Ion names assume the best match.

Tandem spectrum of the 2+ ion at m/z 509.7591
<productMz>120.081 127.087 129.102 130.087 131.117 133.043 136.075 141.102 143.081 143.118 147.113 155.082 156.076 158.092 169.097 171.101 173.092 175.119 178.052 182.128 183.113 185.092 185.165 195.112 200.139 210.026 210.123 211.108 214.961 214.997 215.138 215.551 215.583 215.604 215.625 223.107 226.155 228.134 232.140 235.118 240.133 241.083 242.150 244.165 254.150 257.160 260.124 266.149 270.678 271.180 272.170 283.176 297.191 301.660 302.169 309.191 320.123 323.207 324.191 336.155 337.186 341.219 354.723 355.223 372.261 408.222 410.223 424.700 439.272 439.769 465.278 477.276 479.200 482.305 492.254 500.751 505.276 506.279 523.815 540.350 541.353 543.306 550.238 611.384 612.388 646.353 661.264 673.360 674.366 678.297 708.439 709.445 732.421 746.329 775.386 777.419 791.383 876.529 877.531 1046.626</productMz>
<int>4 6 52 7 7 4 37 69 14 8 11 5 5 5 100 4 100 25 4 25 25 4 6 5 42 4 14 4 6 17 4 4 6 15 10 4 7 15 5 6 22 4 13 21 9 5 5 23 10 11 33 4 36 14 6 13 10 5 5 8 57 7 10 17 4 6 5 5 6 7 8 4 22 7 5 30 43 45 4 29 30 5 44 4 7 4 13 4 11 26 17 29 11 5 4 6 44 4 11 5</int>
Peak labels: 133.04 -> immonium C(cam), 158.09 -> y1-NH3, 175.12 -> y1, 200.14 -> a2, 210.12 -> b2-H2O, 211.11 -> b2-NH3, 228.13 -> b2, 323.21 -> b3-H2O, 324.19 -> b3-NH3, 341.22 -> b3, 479.20 -> y4, 500.75 -> precursor-H2O++, 550.24 -> y5, 661.26 -> y6-NH3, 678.30 -> y6, 791.38 -> y7
Ranked matches:
  QVLQAGC[+57.0215]SR - 0.99
Formula: C40H71N15O14S
Explained intensity: 19%
Bonds covered: 5 of 8
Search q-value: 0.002
Residues the ladder does not order: Q1-V2, G6-S8

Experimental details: The sample is from Mus musculus. Sample details: material: prostate tissue small extracellular vesicles; extract: ultracentrifugation with iodixanol density cushion. Proteolysis: trypsin. How were the spectra acquired? On Q Exactive HF, using HCD.